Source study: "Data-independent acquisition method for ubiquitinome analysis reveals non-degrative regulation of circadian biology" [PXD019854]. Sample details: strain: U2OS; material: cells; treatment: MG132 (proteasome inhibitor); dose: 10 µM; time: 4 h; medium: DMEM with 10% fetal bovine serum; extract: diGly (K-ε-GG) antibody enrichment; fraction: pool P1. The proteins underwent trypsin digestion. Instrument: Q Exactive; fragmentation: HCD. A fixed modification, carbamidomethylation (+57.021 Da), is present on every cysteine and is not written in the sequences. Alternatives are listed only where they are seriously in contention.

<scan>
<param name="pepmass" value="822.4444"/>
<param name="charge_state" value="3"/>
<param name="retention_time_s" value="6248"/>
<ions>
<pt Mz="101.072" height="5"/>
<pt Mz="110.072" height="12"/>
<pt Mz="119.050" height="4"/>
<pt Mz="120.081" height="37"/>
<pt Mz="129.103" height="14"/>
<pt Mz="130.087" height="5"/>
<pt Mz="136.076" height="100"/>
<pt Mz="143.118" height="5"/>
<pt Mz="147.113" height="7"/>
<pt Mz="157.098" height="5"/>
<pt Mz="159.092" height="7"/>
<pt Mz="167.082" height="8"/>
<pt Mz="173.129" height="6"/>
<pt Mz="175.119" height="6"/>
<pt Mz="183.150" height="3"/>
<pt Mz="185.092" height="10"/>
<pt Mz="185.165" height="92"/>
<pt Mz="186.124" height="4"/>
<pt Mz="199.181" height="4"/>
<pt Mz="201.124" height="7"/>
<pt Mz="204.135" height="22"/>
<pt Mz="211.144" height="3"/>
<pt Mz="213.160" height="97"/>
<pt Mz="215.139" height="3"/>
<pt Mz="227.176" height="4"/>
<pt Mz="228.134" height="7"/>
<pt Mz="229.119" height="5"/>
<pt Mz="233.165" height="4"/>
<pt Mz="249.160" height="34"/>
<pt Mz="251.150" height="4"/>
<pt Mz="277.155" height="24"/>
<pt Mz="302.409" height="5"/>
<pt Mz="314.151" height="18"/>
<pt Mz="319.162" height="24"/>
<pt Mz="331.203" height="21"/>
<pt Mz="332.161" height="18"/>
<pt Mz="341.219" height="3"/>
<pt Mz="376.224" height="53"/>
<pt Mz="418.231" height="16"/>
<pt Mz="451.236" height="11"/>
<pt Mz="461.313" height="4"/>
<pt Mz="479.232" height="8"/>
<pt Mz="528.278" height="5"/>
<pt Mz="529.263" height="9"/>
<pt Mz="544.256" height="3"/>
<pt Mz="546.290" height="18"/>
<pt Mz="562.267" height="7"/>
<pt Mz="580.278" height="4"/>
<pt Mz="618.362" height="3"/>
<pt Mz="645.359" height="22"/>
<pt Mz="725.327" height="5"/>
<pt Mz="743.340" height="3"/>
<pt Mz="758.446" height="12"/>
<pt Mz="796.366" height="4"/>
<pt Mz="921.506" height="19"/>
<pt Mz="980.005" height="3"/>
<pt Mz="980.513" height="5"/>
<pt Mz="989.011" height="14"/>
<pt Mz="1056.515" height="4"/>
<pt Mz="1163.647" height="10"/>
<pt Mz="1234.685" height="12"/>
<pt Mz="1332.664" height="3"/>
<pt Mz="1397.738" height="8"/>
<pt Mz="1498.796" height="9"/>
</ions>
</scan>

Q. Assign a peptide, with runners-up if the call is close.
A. VLYLPSFFTYAK(+114.04)YIVQVDGK (0.99)

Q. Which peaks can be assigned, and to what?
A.
mz,ion
101.072,imm Q
120.081,imm F
129.103,y1-H2O
130.087,y1-NH3
136.076,imm Y
147.113,y1
157.098,int PS-CO
167.082,int PS-H2O
183.150,int LP-CO
185.092,int PS
185.165,a2
186.124,y2-H2O
204.135,y2
211.144,int LP
213.160,b2
228.134,int VQ
249.160,int LY-CO
277.155,int LY
314.151,int PSF-H2O
319.162,y3
332.161,int PSF
341.219,int IVQ
376.224,b3
418.231,y4
479.232,int PSFF
528.278,y5-H2O
529.263,y5-NH3
546.290,y5
580.278,int PSFFT
618.362,int K(+114.04)YIV
645.359,y6
743.340,int PSFFTY
758.446,y7
921.506,y8
980.005,y16-H2O²⁺
980.513,y16-H2O²⁺ M+1
989.011,y16²⁺
1163.647,y9
1234.685,y10
1397.738,y11
1498.796,y12